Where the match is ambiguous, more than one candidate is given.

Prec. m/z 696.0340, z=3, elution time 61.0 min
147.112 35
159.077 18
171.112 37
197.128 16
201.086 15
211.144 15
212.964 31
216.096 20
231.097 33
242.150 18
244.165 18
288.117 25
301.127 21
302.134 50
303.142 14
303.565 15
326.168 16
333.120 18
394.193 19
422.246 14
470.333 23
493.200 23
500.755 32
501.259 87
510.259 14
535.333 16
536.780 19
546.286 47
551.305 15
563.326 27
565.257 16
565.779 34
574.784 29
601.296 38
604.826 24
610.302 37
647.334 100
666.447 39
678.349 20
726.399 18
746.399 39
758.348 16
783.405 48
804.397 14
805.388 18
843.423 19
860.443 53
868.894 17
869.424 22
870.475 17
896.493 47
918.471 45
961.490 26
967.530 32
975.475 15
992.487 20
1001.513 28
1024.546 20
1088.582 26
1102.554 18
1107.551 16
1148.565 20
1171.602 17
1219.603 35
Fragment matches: y1 (147.112); y5 (546.286); y6 (647.334); y7 (746.399); y8 (860.443); y9 (961.490); b3 (242.150); b6 (563.326); b7 (726.399); b8 (783.405); b9 (896.493); b10 (967.530); b11 (1024.546); y8-NH3 (843.423); b13-H2O++ (604.826); a6 (535.333)
Peptide: AGIAHLYGIAGTTNVTGDQVK
Match confidence: 0.99
Elemental formula: C91H148N26O30
Calculated mass: 2085.0855 Da
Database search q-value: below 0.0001
Measured neutral mass: 2085.080 Da

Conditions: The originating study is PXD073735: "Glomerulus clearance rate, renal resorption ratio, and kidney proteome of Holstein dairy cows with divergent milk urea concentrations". The material is from Bos taurus. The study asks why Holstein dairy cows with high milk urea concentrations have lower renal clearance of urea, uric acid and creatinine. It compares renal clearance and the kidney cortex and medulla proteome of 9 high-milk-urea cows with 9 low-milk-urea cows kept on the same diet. The sample: strain: German Holstein; material: kidney cortex and medulla; medium: total mixed ration, 15% crude protein. Proteins were subjected to digestion with trypsin. The instrument was Q Exactive HF.